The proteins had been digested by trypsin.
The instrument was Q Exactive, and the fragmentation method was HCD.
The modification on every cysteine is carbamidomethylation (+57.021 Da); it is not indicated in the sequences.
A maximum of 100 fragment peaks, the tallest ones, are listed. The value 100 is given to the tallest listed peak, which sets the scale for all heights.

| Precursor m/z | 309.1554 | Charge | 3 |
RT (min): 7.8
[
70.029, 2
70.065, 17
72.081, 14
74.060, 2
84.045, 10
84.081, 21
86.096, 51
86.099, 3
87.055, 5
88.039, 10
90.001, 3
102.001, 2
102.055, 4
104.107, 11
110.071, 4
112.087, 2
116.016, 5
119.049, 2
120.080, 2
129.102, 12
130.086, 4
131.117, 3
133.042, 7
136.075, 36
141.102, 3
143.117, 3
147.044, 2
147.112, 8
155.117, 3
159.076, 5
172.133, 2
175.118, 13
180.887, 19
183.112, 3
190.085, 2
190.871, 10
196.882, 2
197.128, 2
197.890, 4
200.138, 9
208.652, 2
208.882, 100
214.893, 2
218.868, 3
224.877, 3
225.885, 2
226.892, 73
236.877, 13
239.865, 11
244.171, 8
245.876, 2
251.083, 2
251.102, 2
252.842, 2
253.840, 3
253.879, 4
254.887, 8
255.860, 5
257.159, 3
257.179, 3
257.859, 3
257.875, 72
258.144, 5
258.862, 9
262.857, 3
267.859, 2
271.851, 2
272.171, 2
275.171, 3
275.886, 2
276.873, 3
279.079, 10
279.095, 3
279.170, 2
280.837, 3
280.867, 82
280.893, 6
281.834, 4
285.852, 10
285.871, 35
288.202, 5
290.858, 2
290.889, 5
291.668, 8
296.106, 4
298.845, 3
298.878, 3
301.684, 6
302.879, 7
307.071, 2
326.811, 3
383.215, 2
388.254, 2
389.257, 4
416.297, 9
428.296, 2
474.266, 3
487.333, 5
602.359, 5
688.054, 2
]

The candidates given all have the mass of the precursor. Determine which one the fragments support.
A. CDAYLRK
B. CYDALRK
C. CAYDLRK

Choice B, CYDALRK.

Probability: 0.95
Fragment matches: 74.06 y1^2+ | 84.08 imm(K-NH3) | 86.10 imm(L/I) | 88.04 imm(D) | 112.09 imm(R-NH3) | 129.10 y1-H2O | 130.09 y1-NH3 | 133.04 a1 | 136.08 imm(Y) | 147.11 y1 | 200.14 y3-NH3^2+ | 208.65 y3^2+ | 244.17 y4^2+ | 296.11 a2 | 301.68 y5^2+ | 383.22 y6^2+ | 416.30 y3 | 487.33 y4 | 602.36 y5